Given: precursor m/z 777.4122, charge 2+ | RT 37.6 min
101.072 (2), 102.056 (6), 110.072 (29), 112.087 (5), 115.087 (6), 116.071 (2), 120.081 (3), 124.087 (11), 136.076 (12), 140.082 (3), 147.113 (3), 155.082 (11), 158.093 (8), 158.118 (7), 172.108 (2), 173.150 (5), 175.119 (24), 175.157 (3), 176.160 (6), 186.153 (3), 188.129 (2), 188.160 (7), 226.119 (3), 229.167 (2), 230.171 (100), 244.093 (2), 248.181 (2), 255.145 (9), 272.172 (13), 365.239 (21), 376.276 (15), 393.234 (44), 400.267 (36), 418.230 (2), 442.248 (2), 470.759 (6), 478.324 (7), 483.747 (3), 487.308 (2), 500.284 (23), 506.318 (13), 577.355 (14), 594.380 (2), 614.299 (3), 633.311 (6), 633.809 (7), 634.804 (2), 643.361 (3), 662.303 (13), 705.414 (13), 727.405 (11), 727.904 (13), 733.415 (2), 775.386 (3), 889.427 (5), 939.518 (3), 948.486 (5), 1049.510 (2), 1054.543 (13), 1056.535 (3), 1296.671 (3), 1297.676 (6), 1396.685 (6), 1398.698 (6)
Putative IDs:
* [TMT6plex]-YIAQAYDK[Succinyl]PR [0.90]
PTMs: a TMT 6/10/11-plex tag on the N-terminus and succinylation on K8 | Molecular formula: C68[13C]4H109N16[15N]O21 | Error: +0.6 ppm | Explained intensity: 53% | Bonds covered: 8 of 9 | From protein: Heat shock protein 75 kDa, mitochondrial (Trap1, Q9CQN1) | Protein's organism: Mus musculus | Measured neutral mass: 1552.810 Da
Peak identities:
101.072,Q immonium
112.087,R-NH3 immonium
136.076,Y immonium
158.093,y1-NH3
175.119,y1
230.171,tag ion
255.145,y2-NH3
272.172,y2
365.239,a1
393.234,b1
478.324,a2
500.284,y3
506.318,b2
577.355,b3
705.414,b4
939.518,b6
1054.543,b7

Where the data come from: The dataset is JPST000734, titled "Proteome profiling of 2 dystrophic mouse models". Sample: Mus musculus. Sample details: strain: C57BL/6 background; material: tibialis anterior muscle; health: mixed: healthy and Duchenne muscular dystrophy models; multiplexed genotypes: wild type, mdx, mdx52 (3 mice each); fraction: IEF fraction 43. Protein digestion was performed with trypsin. MS2 spectra: HCD, acquired on Q Exactive.